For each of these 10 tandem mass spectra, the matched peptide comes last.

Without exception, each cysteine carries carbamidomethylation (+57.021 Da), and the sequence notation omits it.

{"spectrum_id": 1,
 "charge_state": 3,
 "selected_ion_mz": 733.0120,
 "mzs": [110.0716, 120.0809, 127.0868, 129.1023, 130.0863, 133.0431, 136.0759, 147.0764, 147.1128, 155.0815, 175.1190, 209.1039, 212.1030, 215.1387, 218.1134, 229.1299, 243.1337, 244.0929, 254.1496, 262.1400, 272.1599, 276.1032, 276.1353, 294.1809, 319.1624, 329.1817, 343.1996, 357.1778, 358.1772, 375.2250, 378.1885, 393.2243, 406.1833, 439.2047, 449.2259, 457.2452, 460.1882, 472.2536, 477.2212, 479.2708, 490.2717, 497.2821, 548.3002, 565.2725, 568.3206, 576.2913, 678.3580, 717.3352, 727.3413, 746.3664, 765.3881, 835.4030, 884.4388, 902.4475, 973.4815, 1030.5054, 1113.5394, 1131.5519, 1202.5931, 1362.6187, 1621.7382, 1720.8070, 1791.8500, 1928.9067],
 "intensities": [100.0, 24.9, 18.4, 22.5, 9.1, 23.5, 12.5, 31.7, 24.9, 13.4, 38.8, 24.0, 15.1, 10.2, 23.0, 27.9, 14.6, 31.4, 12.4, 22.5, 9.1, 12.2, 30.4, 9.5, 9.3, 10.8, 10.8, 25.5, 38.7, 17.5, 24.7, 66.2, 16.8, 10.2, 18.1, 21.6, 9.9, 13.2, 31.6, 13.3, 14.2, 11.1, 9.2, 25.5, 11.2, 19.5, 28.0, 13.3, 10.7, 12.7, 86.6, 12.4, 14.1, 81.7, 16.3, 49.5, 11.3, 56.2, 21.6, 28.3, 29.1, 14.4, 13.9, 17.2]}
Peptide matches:
1. GPNHAVSTACATGAHSIGDAFR | confident, 99%
Neutral mass: 2196.014 Da
Matched peaks:
immonium H 110.07
y7 765.39
y8 902.45
y3 393.22
y11 1131.55
y10 1030.51
y1 175.12
b5 477.22
internal-GDA 244.09
y16 1621.74
y13 1362.62
y6 678.36
internal-IGDA 357.18
y5 565.27
immonium F 120.08
a4 378.19
internal-HA 209.10
immonium C(cam) 133.04
y12 1202.59
b6 576.29
a2 127.09
a5 449.23
y19 1928.91
b4 406.18
y9 973.48
internal-PN 212.10
y17 1720.81
y8-H2O 884.44
y18 1791.85
b2 155.08
y14++ 717.34
b8-H2O 746.37
b9 835.40
y11-H2O 1113.54
precursor-NH3+++ 727.34
b5-NH3 460.19

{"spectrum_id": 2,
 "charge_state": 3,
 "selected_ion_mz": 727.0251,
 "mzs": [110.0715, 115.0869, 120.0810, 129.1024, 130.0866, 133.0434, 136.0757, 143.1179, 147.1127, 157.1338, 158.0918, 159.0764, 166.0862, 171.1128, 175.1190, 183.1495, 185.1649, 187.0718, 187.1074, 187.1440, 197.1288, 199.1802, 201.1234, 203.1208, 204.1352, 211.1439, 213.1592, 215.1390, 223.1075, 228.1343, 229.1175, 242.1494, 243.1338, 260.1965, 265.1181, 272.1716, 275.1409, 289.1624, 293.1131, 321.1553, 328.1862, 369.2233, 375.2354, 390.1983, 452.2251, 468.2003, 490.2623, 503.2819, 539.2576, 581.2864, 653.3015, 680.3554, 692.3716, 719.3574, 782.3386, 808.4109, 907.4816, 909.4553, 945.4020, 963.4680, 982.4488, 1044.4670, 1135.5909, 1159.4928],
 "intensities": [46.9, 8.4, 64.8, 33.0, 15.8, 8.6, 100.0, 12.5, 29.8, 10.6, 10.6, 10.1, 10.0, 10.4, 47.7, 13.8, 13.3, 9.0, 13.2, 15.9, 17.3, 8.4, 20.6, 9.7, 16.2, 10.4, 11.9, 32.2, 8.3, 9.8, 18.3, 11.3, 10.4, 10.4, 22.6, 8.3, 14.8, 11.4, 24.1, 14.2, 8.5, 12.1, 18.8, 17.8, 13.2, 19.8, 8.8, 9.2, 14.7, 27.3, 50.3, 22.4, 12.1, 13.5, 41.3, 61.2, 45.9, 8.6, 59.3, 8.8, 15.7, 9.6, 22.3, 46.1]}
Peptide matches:
1. GCIHIVQVIDVYENSYGGR | confident, 99%
Neutral mass: 2178.053 Da
Matched peaks:
immonium Y 136.08
b7 808.41
y8 945.40
y6 653.30
y1 175.12
immonium H 110.07
y10 1159.49
b8 907.48
y7 782.34
b5 581.29
internal-YE 293.11
internal-YE-CO 265.12
b6 680.36
b10 1135.59
internal-ID-CO 201.12
b4 468.20
internal-ID 229.12
y5 539.26
internal-IV-CO 185.16
y4 452.23
internal-IV 213.16
y3 289.16
y1-NH3 158.09
internal-VQ 228.13
y9 1044.47
immonium C(cam) 133.04
internal-VID 328.19

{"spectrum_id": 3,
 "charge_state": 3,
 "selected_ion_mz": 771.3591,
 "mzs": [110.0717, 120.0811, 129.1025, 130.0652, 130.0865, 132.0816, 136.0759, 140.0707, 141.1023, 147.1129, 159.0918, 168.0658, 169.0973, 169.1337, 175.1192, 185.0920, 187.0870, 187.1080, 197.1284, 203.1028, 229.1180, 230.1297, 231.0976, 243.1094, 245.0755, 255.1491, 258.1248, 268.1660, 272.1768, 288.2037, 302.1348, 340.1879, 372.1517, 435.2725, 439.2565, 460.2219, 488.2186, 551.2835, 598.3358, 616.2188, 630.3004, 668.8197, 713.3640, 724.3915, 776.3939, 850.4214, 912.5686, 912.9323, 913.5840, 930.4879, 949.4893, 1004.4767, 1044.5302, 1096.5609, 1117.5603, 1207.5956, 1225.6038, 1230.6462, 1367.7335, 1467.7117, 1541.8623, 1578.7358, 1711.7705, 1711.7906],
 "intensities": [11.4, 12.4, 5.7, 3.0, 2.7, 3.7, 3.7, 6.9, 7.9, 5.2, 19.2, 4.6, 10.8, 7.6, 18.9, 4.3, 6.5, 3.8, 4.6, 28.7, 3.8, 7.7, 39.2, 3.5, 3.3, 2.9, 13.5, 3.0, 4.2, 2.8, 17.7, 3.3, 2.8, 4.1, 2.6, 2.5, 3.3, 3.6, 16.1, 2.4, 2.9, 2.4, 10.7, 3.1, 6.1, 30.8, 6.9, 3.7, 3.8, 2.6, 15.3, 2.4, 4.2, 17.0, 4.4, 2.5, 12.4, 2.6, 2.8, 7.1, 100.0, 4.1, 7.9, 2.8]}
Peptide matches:
1. TEAWLDENQEFVHDYFLR | confident, 99%
Neutral mass: 2311.055 Da
Matched peaks:
b2 231.10
y6 850.42
a2 203.10
immonium W 159.09
y1 175.12
b3 302.13
y8 1096.56
y4 598.34
y7 949.49
internal-AW 258.12
immonium F 120.08
y9 1225.60
immonium H 110.07
y5 713.36
y13 1711.77
internal-AW-CO 230.13
y11 1467.71
y12-H2O 1578.74
y3 435.27
internal-LD 229.12
immonium Y 136.08
y14++ 912.93
internal-NQ 243.11
b4 488.22
internal-DE 245.08
internal-ENQ 372.15
y2 288.20
a4 460.22
y9-H2O 1207.60
y10-NH3++ 668.82

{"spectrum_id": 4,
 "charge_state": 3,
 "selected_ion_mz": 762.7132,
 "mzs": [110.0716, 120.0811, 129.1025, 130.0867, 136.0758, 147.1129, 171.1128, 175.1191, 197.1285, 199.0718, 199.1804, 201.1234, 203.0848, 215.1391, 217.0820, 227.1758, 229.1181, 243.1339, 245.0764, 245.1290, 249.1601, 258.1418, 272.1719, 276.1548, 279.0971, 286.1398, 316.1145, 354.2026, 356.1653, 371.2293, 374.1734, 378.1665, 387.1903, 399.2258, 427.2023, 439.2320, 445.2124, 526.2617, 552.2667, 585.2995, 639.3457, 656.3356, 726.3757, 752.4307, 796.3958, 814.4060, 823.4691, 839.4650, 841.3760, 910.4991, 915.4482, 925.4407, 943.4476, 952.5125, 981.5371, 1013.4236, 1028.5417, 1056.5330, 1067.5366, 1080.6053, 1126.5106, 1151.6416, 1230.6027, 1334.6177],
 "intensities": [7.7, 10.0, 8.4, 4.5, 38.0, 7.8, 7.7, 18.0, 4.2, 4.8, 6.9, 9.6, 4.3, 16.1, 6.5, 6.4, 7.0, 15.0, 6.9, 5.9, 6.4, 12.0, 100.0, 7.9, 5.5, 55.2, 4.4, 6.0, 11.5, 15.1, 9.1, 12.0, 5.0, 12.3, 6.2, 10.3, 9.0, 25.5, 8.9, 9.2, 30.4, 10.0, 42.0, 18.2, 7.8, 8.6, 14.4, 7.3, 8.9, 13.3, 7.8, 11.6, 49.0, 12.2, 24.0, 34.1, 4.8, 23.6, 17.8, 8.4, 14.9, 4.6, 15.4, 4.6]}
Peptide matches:
1. RAEVEAASELYDEAIISYTR | confident, 99%
Neutral mass: 2285.118 Da
Matched peaks:
b9 943.45
immonium Y 136.08
y5 639.35
y4 526.26
b10 1056.53
y6 752.43
y1 175.12
y9 1067.54
y10 1230.60
y7 823.47
y8 952.51
b9-H2O 925.44
y3 439.23
b6 656.34
b5 585.30
b8 814.41
b17-H2O++ 915.45
b8-H2O 796.40
a10 1028.54
b12 1334.62
internal-DEA 316.11

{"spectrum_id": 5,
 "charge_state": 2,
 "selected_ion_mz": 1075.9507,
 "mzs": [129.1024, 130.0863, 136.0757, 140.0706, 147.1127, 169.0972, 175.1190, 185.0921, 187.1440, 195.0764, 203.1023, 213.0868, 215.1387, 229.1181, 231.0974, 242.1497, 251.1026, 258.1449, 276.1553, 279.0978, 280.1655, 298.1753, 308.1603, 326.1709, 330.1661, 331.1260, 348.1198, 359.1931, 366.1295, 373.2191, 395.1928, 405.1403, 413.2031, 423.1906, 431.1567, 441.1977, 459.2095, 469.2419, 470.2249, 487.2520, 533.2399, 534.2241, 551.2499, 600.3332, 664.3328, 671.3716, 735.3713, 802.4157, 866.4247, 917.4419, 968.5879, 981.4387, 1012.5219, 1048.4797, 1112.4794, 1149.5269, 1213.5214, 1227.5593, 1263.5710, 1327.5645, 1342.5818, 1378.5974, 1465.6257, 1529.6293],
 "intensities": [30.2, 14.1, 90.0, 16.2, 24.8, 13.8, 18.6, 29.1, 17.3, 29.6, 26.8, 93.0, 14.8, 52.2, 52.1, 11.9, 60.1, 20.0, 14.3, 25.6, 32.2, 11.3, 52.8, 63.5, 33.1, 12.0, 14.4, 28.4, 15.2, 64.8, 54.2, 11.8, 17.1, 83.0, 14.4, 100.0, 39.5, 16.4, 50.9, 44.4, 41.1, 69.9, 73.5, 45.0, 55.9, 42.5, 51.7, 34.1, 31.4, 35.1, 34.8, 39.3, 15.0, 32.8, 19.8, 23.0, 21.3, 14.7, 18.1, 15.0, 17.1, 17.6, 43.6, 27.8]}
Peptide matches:
1. ETLDYSDNTMDMAIQM[Oxidation]EK | confident, 99%
Neutral mass: 2149.887 Da
Matched peaks:
b4-H2O 441.20
b2-H2O 213.09
immonium Y 136.08
y3 423.19
y4 551.25
y4-NH3 534.22
b3-H2O 326.17
internal-YS 251.10
y5 664.33
internal-LD 229.12
b2 231.10
y6 735.37
y5-CH4SO 600.33
y4-CH4SO 487.25
y13-CH4SO 1465.63
y6-CH4SO 671.37
y4-H2O 533.24
b4 459.21
y8 981.44
y8-CH4SO 917.44
y7-CH4SO 802.42
internal-TLD 330.17
y9-CH4SO 1048.48
y1-H2O 129.10
y3-CH4SO 359.19
y13 1529.63
a2 203.10
internal-DY 279.10
y1 147.11
y10-CH4SO 1149.53
y10 1213.52
y2-H2O 258.14
y9 1112.48
y11-CH4SO 1263.57
y12-CH4SO 1378.60
internal-TL-CO 187.14
internal-DYS 366.13
y11 1327.56
internal-TL 215.14
internal-TMD 348.12
y2 276.16
y1-NH3 130.09
internal-DNT 331.13
internal-IQ 242.15

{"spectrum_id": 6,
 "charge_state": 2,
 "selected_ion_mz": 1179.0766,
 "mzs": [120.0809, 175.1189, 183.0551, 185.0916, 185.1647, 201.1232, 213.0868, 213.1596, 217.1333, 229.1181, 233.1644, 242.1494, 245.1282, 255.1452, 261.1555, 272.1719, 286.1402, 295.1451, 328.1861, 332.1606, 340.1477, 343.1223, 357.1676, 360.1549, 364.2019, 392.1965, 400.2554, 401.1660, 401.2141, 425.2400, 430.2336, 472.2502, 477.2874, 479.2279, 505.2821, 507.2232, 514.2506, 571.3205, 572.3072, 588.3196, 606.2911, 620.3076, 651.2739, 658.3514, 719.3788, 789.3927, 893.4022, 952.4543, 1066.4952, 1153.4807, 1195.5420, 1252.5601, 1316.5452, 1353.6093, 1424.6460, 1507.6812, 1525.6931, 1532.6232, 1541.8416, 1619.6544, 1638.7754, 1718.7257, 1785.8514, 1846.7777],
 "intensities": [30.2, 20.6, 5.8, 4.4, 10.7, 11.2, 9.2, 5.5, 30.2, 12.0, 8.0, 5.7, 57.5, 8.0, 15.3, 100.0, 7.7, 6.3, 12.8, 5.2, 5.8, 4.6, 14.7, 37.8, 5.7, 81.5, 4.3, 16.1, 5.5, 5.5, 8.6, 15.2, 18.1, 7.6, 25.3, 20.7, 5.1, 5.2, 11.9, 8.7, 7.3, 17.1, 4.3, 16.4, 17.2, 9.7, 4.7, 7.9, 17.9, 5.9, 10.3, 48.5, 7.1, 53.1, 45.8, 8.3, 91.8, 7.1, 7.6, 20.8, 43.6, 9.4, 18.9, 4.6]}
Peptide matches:
1. IVDPFFITATGENYMSVAEPR | confident, 99%
Neutral mass: 2356.139 Da
Matched peaks:
y2 272.17
y14 1525.69
internal-PFF 392.20
internal-PF 245.13
y12 1353.61
y11 1252.56
y13 1424.65
y15 1638.78
internal-DPF 360.15
immonium F 120.08
internal-PF-CO 217.13
internal-PFFI 505.28
internal-DPFF 507.22
y1 175.12
y16 1785.85
y9 1066.50
b6 719.38
y6 658.35
y4 472.25
b3 328.19
b5 572.31
a2 185.16
y10 1195.54
y7 789.39
internal-DP 213.09
y14-H2O 1507.68
y2-NH3 255.15
y8 952.45
internal-FF 295.15
b2 213.16
b4 425.24
y3 401.21
y5 571.32
internal-DP-CO 185.09

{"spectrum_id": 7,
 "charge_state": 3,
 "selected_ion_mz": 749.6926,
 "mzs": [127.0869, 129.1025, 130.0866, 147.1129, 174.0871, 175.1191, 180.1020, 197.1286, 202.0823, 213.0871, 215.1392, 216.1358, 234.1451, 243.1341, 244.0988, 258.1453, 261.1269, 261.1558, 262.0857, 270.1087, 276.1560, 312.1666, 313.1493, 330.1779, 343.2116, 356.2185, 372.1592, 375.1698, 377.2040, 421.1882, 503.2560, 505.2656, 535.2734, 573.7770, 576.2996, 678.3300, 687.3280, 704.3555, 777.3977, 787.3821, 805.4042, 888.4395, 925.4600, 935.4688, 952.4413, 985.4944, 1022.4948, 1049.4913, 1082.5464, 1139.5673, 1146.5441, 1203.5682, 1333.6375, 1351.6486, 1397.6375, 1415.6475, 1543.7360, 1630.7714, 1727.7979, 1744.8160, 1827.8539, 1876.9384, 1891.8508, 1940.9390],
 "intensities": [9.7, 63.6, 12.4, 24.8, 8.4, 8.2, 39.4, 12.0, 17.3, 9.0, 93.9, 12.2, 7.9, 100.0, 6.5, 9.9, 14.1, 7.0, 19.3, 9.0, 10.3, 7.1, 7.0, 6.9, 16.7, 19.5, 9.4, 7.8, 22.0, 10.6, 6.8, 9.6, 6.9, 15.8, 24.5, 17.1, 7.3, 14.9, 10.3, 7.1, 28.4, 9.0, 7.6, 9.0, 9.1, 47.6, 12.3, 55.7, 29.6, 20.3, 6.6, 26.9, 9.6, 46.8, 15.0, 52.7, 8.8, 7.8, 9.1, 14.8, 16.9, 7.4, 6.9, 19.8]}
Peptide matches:
1. LELM[Oxidation]NSKPDGPPM[Oxidation]TQAQTEK | confident, 99%
Neutral mass: 2246.056 Da
Matched peaks:
b2 243.13
a2 215.14
y1-H2O 129.10
y9 1049.49
y13 1415.65
y9-CH4SO 985.49
y13-CH4SO 1351.65
y3-H2O++ 180.10
y10-CH4SO 1082.55
y7 805.40
y11 1203.57
y1 147.11
y5 576.30
y3 377.20
y11-CH4SO 1139.57
y18-CH4SO 1940.94
b3 356.22
internal-M[Oxidation]N 262.09
internal-NS 202.08
y17-CH4SO 1827.85
y10++ 573.78
y13-H2O 1397.64
y6 704.36
y16 1744.82
internal-LM[Oxidation] 261.13
y1-NH3 130.09
internal-SK 216.14
y2 276.16
y2-H2O 258.15
y4 505.27
y16-NH3 1727.80
y8 952.44
y8-CH4SO 888.44
internal-PDG 270.11
internal-PD 213.09
internal-NS-CO 174.09
internal-LM[Oxidation]N 375.17
y15 1630.77
y6-NH3 687.33
internal-NSK-H2O 312.17
internal-NSK 330.18
y17 1891.85
b4 503.26
y10 1146.54

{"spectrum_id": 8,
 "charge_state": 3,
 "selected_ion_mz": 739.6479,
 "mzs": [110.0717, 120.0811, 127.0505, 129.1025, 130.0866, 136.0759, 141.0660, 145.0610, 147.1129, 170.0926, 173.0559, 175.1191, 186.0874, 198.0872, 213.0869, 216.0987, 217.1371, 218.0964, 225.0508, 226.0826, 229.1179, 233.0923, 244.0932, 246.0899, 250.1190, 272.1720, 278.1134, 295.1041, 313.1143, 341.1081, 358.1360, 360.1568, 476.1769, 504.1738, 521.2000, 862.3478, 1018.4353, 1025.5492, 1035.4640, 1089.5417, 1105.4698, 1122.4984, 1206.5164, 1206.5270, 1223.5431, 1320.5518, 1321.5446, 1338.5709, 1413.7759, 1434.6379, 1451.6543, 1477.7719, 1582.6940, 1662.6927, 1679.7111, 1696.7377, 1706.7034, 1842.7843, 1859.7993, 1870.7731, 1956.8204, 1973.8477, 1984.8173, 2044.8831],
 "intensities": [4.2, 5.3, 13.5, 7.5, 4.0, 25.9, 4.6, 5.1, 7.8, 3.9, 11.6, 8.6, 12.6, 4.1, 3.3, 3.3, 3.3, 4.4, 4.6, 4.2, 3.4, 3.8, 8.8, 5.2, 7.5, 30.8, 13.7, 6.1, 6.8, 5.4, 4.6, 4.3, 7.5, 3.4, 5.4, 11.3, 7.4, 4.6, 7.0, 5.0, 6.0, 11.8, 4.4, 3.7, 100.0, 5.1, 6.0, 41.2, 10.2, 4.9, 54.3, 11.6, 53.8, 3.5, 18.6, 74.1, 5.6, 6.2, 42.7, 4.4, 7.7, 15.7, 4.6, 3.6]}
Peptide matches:
1. GDANYNMLDTSGVCCMRPR | confident, 99%
Neutral mass: 2215.922 Da
Matched peaks:
y10 1223.54
y14 1696.74
y12 1451.65
y13 1582.69
y15 1859.80
b13 1338.57
y2 272.17
immonium Y 136.08
y14-NH3 1679.71
y16 1973.85
internal-NY 278.11
internal-AN 186.09
y9 1122.50
b2 173.06
b8-NH3 862.35
b3 244.09
y1 175.12
y16-NH3 1956.82
internal-NY-CO 250.12
y8-NH3 1018.44
y8 1035.46
y15-NH3 1842.78
y9-NH3 1105.47
b13-NH3 1321.54
b4-NH3 341.11
b5 521.20
internal-NM 246.09
b13-H2O 1320.55
a2 145.06
y12-NH3 1434.64
b4 358.14
internal-NM-CO 218.10
y10-NH3 1206.52
internal-MLD 360.16
b3-H2O 226.08
y17 2044.88
internal-LD 229.12
b5-NH3 504.17
a3 216.10

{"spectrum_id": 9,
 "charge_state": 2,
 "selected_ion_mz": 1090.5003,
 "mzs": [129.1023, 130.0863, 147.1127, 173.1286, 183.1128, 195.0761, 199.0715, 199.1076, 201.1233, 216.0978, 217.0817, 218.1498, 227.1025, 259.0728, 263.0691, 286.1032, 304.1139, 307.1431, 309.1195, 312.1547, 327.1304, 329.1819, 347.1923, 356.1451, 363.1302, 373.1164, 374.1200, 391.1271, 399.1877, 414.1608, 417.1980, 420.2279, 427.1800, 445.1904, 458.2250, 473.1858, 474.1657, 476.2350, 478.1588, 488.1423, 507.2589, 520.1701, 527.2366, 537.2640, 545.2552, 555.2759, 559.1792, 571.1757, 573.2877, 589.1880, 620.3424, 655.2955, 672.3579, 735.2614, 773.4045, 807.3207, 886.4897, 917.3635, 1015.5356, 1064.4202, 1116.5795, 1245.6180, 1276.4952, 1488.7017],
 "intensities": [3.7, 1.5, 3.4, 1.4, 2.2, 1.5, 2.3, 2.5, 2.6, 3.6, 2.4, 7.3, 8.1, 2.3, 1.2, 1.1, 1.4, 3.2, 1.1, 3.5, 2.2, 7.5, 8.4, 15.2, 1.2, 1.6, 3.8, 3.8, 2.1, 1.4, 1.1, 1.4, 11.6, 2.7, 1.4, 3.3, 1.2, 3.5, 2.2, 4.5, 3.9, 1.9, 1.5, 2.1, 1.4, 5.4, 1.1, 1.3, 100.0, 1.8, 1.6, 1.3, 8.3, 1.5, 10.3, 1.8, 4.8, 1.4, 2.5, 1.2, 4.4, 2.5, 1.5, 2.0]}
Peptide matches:
1. LSESQM[Oxidation]DQETEITVPEEAK | confident, 99%
Neutral mass: 2178.986 Da
Matched peaks:
y5 573.29
internal-PEE 356.15
internal-PEEA 427.18
y7 773.40
y3 347.19
y6 672.36
internal-PE 227.10
y3-H2O 329.18
y2 218.15
y5-H2O 555.28
y8 886.49
y10 1116.58
internal-QM[Oxidation]D 391.13
y1-H2O 129.10
internal-SQ 216.10
y4 476.24
b3-H2O 312.15
y1 147.11
b2 201.12
internal-PE-CO 199.11
y11 1245.62
y9 1015.54
internal-SE 217.08
internal-SE-H2O 199.07
b2-H2O 183.11
internal-SQM[Oxidation]D 478.16
b4-H2O 399.19
y13 1488.70
internal-M[Oxidation]DQE 520.17
b7 807.32
y1-NH3 130.09
b11-H2O 1276.50
a2 173.13
b5 545.26
internal-SES 304.11
b8-H2O 917.36
y4-H2O 458.23
internal-M[Oxidation]D 263.07
internal-SQM[Oxidation] 363.13
b9 1064.42
internal-SES-H2O 286.10
b4 417.20

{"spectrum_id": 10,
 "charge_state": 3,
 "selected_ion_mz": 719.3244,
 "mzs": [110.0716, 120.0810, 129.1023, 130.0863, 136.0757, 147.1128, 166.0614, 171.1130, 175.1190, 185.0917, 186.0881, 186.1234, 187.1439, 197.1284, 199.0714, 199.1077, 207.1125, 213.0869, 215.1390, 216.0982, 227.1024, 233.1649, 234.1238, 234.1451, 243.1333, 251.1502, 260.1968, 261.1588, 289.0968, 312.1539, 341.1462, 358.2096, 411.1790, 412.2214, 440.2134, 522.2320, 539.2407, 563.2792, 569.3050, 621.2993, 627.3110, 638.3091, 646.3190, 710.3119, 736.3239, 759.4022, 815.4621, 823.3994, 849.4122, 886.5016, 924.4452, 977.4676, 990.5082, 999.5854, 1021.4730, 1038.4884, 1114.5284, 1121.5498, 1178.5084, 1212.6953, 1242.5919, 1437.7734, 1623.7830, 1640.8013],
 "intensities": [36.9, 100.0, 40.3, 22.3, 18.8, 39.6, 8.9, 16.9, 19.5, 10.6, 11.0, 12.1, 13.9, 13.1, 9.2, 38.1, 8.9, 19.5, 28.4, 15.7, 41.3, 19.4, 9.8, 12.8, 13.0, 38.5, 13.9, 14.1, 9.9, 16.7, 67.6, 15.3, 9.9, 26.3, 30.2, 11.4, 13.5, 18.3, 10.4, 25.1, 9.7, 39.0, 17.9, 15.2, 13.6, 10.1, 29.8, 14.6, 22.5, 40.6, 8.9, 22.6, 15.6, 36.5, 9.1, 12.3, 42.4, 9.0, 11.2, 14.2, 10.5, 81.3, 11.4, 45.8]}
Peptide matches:
1. LHCAGVMDSFNTLM[Oxidation]NNTSK | confident, 99%
Neutral mass: 2154.951 Da
Matched peaks:
immonium F 120.08
y1-H2O 129.10
y1 147.11
b6 638.31
b2 251.15
immonium H 110.07
y1-NH3 130.09
y5 563.28
y6-CH4SO 646.32
y6 710.31
y7 823.40
b5 539.24
y2 234.15
y9 1038.49
y7-CH4SO 759.40
internal-CAG 289.10
b3 411.18
y8 924.45

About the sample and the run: Species listed for the study: Spodoptera frugiperda and Trichoplusia ni. Digestion: trypsin. Charge deconvolution was applied to those fragments whose charge was readable.